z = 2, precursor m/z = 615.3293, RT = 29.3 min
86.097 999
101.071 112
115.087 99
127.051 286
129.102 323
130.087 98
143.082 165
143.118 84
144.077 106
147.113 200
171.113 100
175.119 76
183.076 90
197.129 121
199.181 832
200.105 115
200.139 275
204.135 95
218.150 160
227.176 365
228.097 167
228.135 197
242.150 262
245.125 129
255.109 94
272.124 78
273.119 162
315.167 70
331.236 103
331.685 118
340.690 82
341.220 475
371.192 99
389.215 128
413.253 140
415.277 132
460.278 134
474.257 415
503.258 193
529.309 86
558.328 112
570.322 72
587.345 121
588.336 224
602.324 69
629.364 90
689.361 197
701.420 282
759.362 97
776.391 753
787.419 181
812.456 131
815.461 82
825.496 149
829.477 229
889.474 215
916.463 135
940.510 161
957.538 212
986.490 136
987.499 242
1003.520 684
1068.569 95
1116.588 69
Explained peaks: immonium L/I (86.10); immonium Q (101.07); y(1)-H2O (129.10); y(1)-NH3 (130.09); a(1) (144.08); y(1) (147.11); y(2)-H2O (200.14); y(2) (218.15); a(2) (245.13); b(2)-H2O (255.11); b(2) (273.12); y(3) (331.24); internal LQE (371.19); y(4) (460.28); y(5)-H2O (570.32); y(5) (588.34); y(6) (701.42); y(7)-NH3 (812.46); y(7) (829.48); y(8)-NH3 (940.51); y(8) (957.54)
Putative peptide: [Carbamidomethyl]-NTQQLQELAK
ID confidence: 0.70
Close rivals: none of these (0.30)
Measured neutral mass: 1228.644 Da

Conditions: The sample was sourced from Burkholderia sp. H5.7(2011). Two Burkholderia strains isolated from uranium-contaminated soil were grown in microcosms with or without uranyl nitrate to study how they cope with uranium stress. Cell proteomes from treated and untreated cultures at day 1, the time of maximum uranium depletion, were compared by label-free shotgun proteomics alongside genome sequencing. Sample details: strain: SRS-46; genome: SAMN08567954; material: cells; treatment: uranyl nitrate; dose: 1000 µM uranium; time: 1 day; medium: 4 M medium with 0.04% yeast extract. The sample was digested using trypsin. The instrument was Q Exactive.